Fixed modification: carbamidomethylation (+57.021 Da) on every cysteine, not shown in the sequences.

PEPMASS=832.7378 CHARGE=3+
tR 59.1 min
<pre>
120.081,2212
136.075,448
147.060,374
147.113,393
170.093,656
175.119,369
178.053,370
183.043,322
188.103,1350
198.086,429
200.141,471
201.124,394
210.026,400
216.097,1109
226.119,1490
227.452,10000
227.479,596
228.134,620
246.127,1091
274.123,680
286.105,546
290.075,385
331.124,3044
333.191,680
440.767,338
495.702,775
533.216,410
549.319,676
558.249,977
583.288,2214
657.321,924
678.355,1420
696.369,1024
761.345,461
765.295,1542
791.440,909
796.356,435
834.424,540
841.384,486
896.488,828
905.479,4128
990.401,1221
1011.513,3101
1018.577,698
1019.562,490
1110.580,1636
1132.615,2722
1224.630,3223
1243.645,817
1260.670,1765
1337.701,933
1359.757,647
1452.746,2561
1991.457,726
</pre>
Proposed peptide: [Carbamyl]-MVTTECPQFVQNINIENLFR (prob. 85%) or other (prob. 15%)
Modified residues: carbamylation on the N-terminus | Molecular formula: C108H170N30O34S2 | Mass error: -0.9 ppm | Share of listed intensity explained: 32% | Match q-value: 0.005 | Order not shown by the fragments: M1-V2, T3-C6, P7-Q8, N17-F19
Ions assigned: 175.119 [y1] | 549.319 [y4] | 678.355 [y5] | 791.440 [y6] | 905.479 [y7] | 1018.577 [y8] | 1132.615 [y9] | 1260.670 [y10] | 1359.757 [y11] | 274.123 [b2] | 765.295 [b6] | 990.401 [b8] | 1243.645 [y10-NH3] | 147.060 [a1] | 246.127 [a2] | 533.216 [internal CPQF] | 120.081 [F immonium]

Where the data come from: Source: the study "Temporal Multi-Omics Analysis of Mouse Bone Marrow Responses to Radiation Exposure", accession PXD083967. Species sampled: Mus musculus. Sample conditions: strain: C57BL/6; material: bone marrow; method: proteomics LC-MS/MS, Orbitrap Exploris 240. The peptides result from digestion with trypsin.